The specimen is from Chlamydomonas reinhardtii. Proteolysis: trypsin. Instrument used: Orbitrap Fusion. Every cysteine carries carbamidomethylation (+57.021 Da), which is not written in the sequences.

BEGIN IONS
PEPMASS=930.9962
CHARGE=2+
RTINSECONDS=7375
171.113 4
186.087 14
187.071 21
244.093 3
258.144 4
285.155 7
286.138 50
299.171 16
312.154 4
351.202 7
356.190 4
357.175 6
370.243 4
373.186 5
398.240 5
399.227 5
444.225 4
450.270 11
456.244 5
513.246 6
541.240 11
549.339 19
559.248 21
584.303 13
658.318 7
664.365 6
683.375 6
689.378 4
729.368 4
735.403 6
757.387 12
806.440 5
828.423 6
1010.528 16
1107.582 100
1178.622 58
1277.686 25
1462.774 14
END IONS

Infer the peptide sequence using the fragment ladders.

The precursor ion at m/z 930.9962 carries charge 2+, so its neutral mass is 1859.978 Da.

The y ions, taken from the C-terminus, build up from water plus a proton (19.018):
y(n) 351.202: +332.184 = an unresolved gap
y(n) 450.270: +99.068 = V
y(n) 549.339: +99.069 = V
y(n) 664.365: +115.026 = D
y(n) 735.403: +71.038 = A
y(n) 806.440: +71.037 = A
y(n) 1010.528: +204.088 = a gap that may be F + G (this step gives no order)
y(n) 1107.582: +97.054 = P
y(n) 1178.622: +71.040 = A
y(n) 1277.686: +99.064 = V
y(n) 1462.774: +185.088 = a gap that may be A + N, or G + Q (this step gives no order)
From the final y ion to the full peptide (MH+): 398.21 = an unresolved gap

The b series goes from the N-terminus, and its starting value is a proton (1.007):
b(n) 187.071: +186.064 = a gap that may be W, or A + D, or E + G (this step gives no order)
b(n) 286.138: +99.067 = V
b(n) 399.227: +113.089 = L/I
b(n) 456.244: +57.017 = G
b(n) 584.303: +128.059 = Q
b(n) 683.375: +99.072 = V

Partial sequence: <186.064>VLGQVAP<204.088>AADVV<332.184>. L = Leu or Ile.

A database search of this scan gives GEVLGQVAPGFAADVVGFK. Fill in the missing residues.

GE weighs 186.064, for the gap of 186.064.
GF weighs 204.090, for the gap of 204.088.
GFK weighs 332.185, for the gap of 332.184.
Whole peptide: calculated 1859.978 Da, measured 1859.978.

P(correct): 99%
Fragment annotation:
* 351.202 = y3
* 450.270 = y4
* 549.339 = y5
* 664.365 = y6
* 735.403 = y7
* 806.440 = y8
* 1010.528 = y10
* 1107.582 = y11
* 1178.622 = y12
* 1277.686 = y13
* 1462.774 = y15
* 187.071 = b2
* 286.138 = b3
* 399.227 = b4
* 456.244 = b5
* 584.303 = b6
* 683.375 = b7
* 258.144 = a3
* 171.113 = int. LG
* 186.087 = int. GQ
* 285.155 = int. GQV
* 299.171 = int. LGQ
* 356.190 = int. GQVA
* 357.175 = int. AADV
* 373.186 = int. APGF
* 398.240 = int. VLGQ
* 444.225 = int. PGFAA
* 559.248 = int. PGFAAD